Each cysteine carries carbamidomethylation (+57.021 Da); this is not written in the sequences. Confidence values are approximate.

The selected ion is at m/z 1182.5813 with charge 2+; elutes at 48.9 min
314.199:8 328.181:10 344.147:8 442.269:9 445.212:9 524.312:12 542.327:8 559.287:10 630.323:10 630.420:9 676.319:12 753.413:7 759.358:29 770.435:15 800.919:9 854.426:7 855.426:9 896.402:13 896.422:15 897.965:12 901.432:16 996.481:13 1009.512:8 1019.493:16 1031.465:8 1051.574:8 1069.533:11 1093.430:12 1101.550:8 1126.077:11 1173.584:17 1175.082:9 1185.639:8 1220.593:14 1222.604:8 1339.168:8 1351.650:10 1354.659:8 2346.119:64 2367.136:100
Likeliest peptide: DLVLTDLNEMPNLHEAAESPR
Match confidence: firm, 99%
Next best: -
Molecular formula: C100H162N28O36S; Calculated mass: 2363.1427 Da; Precursor error: +2.3 ppm; Share of listed intensity explained: 33%
Labelled peaks: y5 at 559.287, y6 +A at 630.323, y7 +E at 759.358, y8 +H at 896.422, y9 +L at 1009.512, y11 +PN at 1220.593, y12 +M at 1351.650, y12++ at 676.319, y15++ +LNE at 854.426, b3 +DLV at 328.181, b5 +LT at 542.327, b7 +DL at 770.435, b5-H2O at 524.312, b9-NH3 at 996.481, precursor-H2O++ at 1173.584

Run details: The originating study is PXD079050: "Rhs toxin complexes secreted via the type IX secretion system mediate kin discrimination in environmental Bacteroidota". Species: Chryseobacterium nematophagum. Experimental condition: material: culture supernatant (secreted proteins); time: overnight culture; extract: TCA precipitation. enzyme=trypsin. What were the spectra measured on? timsTOF HT.